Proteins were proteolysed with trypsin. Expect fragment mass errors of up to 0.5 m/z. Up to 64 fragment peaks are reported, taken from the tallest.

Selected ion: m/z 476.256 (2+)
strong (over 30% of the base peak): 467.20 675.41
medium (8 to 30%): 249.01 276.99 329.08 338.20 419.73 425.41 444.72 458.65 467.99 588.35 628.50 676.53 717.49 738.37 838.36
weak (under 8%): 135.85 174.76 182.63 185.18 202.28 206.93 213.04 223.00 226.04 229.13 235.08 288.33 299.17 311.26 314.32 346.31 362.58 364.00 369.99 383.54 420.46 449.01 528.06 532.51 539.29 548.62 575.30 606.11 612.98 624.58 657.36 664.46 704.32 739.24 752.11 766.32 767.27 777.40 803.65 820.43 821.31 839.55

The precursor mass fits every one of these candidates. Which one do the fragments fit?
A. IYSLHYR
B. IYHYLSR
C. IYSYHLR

C, i.e. IYSYHLR. Number of matched b and y ions: 9 for A, 7 for B and 12 for C.

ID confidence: 99%
Identified fragments: y5+ at 675.41, precursor-H2O++ at 467.20, y5+ M+1 at 676.53, a2+ at 249.01, y4+ at 588.35, b2+ at 276.99, y6+ at 838.36, y5++ at 338.20, y6++ at 419.73, y3+ at 425.41, y2+ at 288.33, y6+ M+1 at 839.55, y5-H2O+ at 657.36, b5+ at 664.46, y6-H2O+ at 820.43, b6+ at 777.40